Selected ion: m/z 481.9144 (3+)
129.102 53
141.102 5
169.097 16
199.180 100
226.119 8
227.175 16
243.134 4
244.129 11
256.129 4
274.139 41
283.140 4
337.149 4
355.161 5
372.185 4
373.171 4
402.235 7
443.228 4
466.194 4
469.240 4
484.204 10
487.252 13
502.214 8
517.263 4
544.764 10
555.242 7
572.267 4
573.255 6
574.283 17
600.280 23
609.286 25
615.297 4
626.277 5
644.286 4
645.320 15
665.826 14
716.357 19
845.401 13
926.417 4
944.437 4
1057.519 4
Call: LIEDKEAAGDKPAS, confident, 99%
Modified residues: none
Chemical formula: C61H102N16O24
Explained intensity: 74%
Taxon: Paracoccus denitrificans
Matched peaks:
mz,ion
274.139,y3
402.235,y4
517.263,y5
574.283,y6
645.320,y7
716.357,y8
845.401,y9
487.252,y10^2
544.764,y11^2
609.286,y12^2
665.826,y13^2
227.175,b2
256.129,y3-H2O
600.280,y12-H2O^2
199.180,a2
141.102,int PA-CO
169.097,int PA
243.134,int IE
244.129,int DK
355.161,int EDK-H2O
372.185,int AGDK
373.171,int EDK
502.214,int EDKE

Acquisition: Biological source: Paracoccus denitrificans SD1. Sample details: material: cells. Digest: trypsin. Recorded with HCD fragmentation (instrument: Orbitrap Exploris 480).